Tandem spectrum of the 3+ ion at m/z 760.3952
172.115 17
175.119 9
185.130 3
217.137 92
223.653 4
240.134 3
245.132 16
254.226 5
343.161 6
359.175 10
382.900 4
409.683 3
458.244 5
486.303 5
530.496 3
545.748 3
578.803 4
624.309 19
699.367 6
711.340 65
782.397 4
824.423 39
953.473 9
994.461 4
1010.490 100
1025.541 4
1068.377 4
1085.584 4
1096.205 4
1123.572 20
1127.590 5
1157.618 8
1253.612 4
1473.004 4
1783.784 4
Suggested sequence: MINVEKIQEAIGELSNTAYR
Confidence: 0.99
Chemical formula: C98H163N27O33S
Error: +0.5 ppm
Matched intensity: 80%
Bonds covered: 10 of 19
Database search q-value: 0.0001
Protein match: Archaeal A1A0-type ATP synthase, subunit C (atpC, A0A060HTY0)
Residues: 252-271
Organism: Nitrososphaera viennensis
Order taken from the database: M1-I2, E5-A10, N16-Y19
Fragment matches:
  175.119 y1
  185.130 internal AI
  217.137 a2
  245.132 b2
  343.161 internal NVE
  359.175 b3
  458.244 b4
  578.803 b10++
  624.309 y5
  711.340 y6
  824.423 y7
  953.473 y8
  1010.490 y9
  1123.572 y10

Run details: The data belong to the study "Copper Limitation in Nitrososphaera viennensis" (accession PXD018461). The biological material was derived from Nitrososphaera viennensis EN76. The enzyme used for digestion was trypsin. Run on Q Exactive Plus. Charge deconvolution was applied to those fragments whose charge was readable.